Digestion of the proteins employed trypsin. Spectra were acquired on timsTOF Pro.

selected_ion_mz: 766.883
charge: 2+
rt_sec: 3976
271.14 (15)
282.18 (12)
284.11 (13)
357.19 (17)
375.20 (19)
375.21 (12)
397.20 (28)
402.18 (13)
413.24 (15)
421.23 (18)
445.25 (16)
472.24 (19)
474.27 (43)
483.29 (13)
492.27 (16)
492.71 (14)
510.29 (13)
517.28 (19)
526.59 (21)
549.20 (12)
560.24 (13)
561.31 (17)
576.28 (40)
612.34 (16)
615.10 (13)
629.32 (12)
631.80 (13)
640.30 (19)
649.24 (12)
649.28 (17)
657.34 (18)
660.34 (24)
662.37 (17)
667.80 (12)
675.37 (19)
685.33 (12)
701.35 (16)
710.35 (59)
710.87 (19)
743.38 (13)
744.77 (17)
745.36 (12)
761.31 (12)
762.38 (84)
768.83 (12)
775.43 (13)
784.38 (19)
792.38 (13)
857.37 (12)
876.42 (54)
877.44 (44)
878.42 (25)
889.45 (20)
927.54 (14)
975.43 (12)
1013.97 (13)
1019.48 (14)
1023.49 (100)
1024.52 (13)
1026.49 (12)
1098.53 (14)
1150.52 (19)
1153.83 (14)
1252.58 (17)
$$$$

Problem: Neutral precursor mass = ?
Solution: 1531.751 Da, found by subtracting 1.00728 from the m/z and multiplying the difference by 2.

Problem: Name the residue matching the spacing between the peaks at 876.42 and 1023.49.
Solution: The separation is 147.07, consistent with phenylalanine (F) at residue mass 147.07.

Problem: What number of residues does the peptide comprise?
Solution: The peptide is 14 residues long.

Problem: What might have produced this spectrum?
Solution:
1. LPADLFNSVMNVGR (confidence 0.90)

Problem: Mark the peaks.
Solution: y4 = 445.25; y5 = 576.28; y6 = 675.37; y7 = 762.38; y8 = 876.42; y9 = 1023.49; y13++ = 710.35; b3 = 282.18; b4 = 397.20; b5 = 510.29; b6 = 657.34; y7-NH3 = 745.36; y13-H2O++ = 701.35; b5-H2O = 492.27; int(NVG) = 271.14; int(LFN) = 375.20; int(MNVG) = 402.18